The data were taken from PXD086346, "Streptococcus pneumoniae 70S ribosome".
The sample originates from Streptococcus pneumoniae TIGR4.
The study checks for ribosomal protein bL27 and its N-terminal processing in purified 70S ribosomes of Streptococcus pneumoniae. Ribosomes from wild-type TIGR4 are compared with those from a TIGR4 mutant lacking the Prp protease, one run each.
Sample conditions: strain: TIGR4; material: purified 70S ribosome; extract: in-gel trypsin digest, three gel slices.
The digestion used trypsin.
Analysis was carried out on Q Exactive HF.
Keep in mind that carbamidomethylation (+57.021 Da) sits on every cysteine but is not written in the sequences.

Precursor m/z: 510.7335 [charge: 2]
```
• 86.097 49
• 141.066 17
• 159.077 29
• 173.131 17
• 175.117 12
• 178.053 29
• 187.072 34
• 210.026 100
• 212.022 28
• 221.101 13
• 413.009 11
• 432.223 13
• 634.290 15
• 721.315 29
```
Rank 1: GELSSDQER
Confidence in the match: 99%
Elemental formula: C39H65N13O19; Precursor error: +0.5 ppm; Intensity explained: 46%; Bond coverage: 5 of 8; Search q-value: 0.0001; Taxon: Streptococcus pneumoniae; Neutral mass: 1019.452 Da; Stretches of unproven order: G1-E2, S5-D6, Q7-E8
Matched peaks: 175.117: y_1; 432.223: y_3; 634.290: y_5; 721.315: y_6; 187.072: b_2; 159.077: a_2; 86.097: imm(L/I)